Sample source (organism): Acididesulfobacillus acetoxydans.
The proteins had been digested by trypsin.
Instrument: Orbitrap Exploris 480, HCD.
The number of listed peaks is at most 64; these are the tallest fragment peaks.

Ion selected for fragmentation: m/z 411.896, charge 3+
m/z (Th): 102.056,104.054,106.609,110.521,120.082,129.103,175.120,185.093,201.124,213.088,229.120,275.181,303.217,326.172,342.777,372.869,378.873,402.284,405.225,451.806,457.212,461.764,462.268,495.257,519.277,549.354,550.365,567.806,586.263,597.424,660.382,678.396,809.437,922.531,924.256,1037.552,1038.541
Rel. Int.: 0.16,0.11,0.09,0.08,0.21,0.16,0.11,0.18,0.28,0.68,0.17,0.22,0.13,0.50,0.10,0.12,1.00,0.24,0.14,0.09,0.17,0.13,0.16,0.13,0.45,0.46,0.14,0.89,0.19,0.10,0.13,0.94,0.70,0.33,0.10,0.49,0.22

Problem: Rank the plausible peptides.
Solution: VPDLMEFVRK
Estimated confidence: high

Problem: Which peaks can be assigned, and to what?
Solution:
y2: 303.217
y3: 402.284
y4: 549.354
y4(2+): 275.181
y5: 678.396
y6: 809.437
y6(2+): 405.225
y7: 922.531
y7(2+): 461.764
y8: 1037.552
y8(2+): 519.277
y9(2+): 567.806
y9(3+): 378.873
y1-H2O: 129.103
y5-H2O: 660.382
int(PD-CO): 185.093
int(DL-CO): 201.124
int(PD): 213.088
int(DL): 229.120
int(PDL): 326.172
int(PDLM): 457.212
immonium E: 102.056
immonium M: 104.054
immonium F: 120.082